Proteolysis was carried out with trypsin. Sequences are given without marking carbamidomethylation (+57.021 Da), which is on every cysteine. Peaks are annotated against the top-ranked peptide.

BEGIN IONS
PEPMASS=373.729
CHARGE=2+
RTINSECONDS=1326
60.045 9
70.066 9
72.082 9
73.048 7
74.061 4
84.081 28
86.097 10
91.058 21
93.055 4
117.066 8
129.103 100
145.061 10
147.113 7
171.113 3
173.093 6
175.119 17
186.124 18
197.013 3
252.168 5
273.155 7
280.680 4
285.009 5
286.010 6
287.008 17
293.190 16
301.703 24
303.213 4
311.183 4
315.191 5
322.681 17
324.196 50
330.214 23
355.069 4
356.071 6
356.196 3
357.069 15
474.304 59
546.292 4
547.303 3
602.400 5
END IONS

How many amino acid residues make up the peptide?
Residues: 7.

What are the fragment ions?
* 474.30 = y(4)
* 84.08 = imm. K-NH3
* 301.70 = y(5)²⁺
* 330.21 = y(6)²⁺
* 293.19 = y(5)-NH3²⁺
* 145.06 = b(2)
* 60.05 = a(1)
* 72.08 = imm. V
* 117.07 = a(2)
* 273.16 = b(3)
* 315.19 = b(6)²⁺
* 602.40 = y(5)
* 74.06 = imm. T

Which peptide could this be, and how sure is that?
SGKVTRV
Est. probability: 95%

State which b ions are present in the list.
b2, b3 and b6.

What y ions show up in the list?
y4, y5 and y6.

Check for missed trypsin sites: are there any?
2 left uncut: after K3 and R6.

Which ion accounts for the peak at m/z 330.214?
You are looking at y(6)²⁺ at m/z 330.214, which corresponds to the last 6 residues (GKVTRV), charge 2+.